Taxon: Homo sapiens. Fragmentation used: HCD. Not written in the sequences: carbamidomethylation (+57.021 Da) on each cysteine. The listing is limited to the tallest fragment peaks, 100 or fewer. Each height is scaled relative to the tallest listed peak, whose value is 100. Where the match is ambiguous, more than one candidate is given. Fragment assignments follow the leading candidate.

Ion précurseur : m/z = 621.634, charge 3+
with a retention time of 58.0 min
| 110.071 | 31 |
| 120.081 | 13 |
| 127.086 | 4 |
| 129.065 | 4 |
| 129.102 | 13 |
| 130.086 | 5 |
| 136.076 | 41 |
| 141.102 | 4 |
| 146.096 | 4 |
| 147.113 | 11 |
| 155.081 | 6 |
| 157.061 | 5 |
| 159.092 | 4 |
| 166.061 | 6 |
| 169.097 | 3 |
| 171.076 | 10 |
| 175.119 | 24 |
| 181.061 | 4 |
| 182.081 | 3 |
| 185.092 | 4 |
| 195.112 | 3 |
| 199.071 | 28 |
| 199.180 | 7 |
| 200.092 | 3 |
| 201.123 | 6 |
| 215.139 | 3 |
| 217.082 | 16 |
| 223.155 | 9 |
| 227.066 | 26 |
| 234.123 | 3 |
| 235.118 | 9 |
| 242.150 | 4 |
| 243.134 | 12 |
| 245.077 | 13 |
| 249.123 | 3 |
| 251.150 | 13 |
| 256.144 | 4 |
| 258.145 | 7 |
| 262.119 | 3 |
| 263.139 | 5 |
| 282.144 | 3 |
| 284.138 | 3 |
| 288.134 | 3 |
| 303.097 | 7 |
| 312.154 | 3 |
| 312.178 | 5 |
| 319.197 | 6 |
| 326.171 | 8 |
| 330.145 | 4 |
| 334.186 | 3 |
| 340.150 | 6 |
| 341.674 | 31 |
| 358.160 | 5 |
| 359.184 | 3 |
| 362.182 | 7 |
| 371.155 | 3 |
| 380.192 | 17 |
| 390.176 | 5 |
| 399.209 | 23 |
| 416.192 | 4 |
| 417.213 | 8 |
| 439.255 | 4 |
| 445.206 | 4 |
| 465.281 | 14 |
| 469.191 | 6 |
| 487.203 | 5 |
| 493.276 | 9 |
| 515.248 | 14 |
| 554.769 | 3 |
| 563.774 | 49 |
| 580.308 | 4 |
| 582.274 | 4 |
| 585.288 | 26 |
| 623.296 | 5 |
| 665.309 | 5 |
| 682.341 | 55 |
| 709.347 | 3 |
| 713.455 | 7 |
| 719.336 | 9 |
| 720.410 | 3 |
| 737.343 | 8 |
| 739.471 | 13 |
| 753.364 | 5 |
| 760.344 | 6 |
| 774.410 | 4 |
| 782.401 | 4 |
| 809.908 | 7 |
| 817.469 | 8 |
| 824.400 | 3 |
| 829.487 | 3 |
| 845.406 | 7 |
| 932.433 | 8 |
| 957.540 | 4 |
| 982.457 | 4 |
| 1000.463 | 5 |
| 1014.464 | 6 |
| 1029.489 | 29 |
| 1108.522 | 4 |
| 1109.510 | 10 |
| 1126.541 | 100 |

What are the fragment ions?
175.119 [y1]; 312.178 [y2]; 399.209 [y3]; 585.288 [y4]; 682.341 [y5]; 341.674 [y5++]; 845.406 [y6]; 932.433 [y7]; 1029.489 [y8]; 515.248 [y8++]; 1126.541 [y9]; 563.774 [y9++]; 753.364 [y12++]; 809.908 [y13++]; 245.077 [b2]; 358.160 [b3]; 487.203 [b4]; 737.343 [b6]; 665.309 [y5-NH3]; 1108.522 [y9-H2O]; 1109.510 [y9-NH3]; 554.769 [y9-H2O++]; 623.296 [y10-H2O++]; 227.066 [b2-H2O]; 340.150 [b3-H2O]; 469.191 [b4-H2O]; 582.274 [b5-H2O]; 719.336 [b6-H2O]; 1000.463 [b9-H2O]; 217.082 [a2]; 709.347 [a6]; 185.092 [internal PS]; 195.112 [internal PP]; 215.139 [internal LE-CO]; 223.155 [internal LH-CO]; 235.118 [internal HP]; 243.134 [internal LE]; 251.150 [internal LH]; 256.144 [internal PW-CO]; 282.144 [internal PPS]; 284.138 [internal PW]; 362.182 [internal ELH-H2O]; 380.192 [internal ELH]; 445.206 [internal PPSY]; 493.276 [internal LELH]; 110.071 [H immonium]; 136.076 [Y immonium]; 159.092 [W immonium]

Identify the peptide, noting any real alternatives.
[+42.0106]-SDLELHPPSYPWSHR
Probability: 0.99

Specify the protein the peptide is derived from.
Cytochrome c1, heme protein, mitochondrial (CYC1, P08574), residues 85 to 99.

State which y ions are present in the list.
y1, y2, y3, y4, y5, y6, y7, y8, y9, y12 and y13.